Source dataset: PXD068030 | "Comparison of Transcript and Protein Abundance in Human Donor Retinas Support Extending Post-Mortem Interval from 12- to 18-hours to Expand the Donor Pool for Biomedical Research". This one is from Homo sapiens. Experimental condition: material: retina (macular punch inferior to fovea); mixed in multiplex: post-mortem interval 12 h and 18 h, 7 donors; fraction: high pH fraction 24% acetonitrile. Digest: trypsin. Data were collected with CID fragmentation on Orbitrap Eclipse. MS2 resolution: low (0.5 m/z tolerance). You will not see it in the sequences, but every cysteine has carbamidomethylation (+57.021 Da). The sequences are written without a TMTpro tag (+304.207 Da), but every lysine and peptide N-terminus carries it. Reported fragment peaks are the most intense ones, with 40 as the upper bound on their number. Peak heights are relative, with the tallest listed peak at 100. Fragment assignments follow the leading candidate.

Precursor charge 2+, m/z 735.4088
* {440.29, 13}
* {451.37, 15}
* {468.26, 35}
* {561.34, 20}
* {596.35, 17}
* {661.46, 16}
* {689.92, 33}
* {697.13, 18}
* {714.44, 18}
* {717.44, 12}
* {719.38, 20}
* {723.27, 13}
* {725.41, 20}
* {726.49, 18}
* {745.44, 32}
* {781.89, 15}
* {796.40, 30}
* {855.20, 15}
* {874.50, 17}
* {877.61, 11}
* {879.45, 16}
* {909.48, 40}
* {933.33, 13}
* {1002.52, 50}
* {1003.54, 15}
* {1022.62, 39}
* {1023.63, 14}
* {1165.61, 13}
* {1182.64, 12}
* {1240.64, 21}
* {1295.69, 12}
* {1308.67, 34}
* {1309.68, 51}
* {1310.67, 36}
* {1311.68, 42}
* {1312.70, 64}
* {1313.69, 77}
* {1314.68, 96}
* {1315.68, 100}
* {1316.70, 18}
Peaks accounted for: y4 = 561.34, y6 +AI = 745.44, y7 +E = 874.50, y8 +Q = 1002.52, b1 +Y = 468.26, b2 +Q = 596.35, b3 +E = 725.41, b4 +A = 796.40, b5 +I = 909.48, b6 +I = 1022.62, b7 +C = 1182.64, b8 +L = 1295.69, b7-NH3 = 1165.61, a1 = 440.29, y8 13C = 1003.54, b6 13C = 1023.63
Match: YQEAIICLR (99%)
Elemental formula: C59[13C]7H109N15[15N]2O18S
Precursor mass error: -0.2 ppm
Cleavages seen: 8 of 8
Protein match: Aryl-hydrocarbon-interacting protein-like 1 (AIPL1, Q9NZN9)
Observed mass: 1468.803 Da
Order not fixed by the main ion series: none